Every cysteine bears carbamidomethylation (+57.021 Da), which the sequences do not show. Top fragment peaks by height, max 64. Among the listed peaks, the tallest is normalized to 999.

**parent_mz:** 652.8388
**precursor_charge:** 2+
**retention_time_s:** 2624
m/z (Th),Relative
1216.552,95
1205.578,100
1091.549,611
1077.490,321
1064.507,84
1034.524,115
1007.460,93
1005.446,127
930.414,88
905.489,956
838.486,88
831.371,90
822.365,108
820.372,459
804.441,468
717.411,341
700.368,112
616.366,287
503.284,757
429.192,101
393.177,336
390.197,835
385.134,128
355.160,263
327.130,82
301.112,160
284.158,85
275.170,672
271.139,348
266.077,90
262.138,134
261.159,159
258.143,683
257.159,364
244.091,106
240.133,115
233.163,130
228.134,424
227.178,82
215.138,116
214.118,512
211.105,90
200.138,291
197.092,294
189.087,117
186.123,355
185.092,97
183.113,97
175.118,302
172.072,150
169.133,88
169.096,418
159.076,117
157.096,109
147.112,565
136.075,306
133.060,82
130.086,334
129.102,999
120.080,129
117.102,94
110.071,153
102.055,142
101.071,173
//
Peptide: VNGETSTIIDQK - firm, 99%
Chemical formula: C54H93N15O22
Precursor mass error: +0.8 ppm
Explained intensity: 63%
Cleavages seen: 11 of 11
Residues whose order the peaks leave open: none
Ion assignments: 147.112 y1 +K | 275.170 y2 +Q | 390.197 y3 +D | 503.284 y4 +I | 616.366 y5 +I | 717.411 y6 +T | 804.441 y7 +S | 905.489 y8 +T | 1034.524 y9 +E | 1091.549 y10 +G | 1205.578 y11 +N | 214.118 b2 +VN | 271.139 b3 +G | 129.102 y1-H2O | 130.086 y1-NH3 | 257.159 y2-H2O | 258.143 y2-NH3 | 197.092 b2-NH3 | 186.123 a2 | 172.072 internal NG | 189.087 internal TS | 215.138 internal TI | 244.091 internal DQ | 301.112 internal NGE | 101.071 immonium Q | 102.055 immonium E

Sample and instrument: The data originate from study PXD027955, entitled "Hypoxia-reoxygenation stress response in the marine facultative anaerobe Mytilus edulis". The sample was prepared from Mytilus edulis. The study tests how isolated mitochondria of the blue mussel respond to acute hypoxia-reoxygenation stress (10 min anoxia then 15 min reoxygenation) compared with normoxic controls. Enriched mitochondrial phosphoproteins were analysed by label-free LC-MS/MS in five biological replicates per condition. Conditions of this sample: material: digestive gland mitochondria; extract: phosphoprotein enrichment; treatment: normoxic control. Digestion of the proteins employed trypsin. The mass spectrometer used for acquisition was Q Exactive.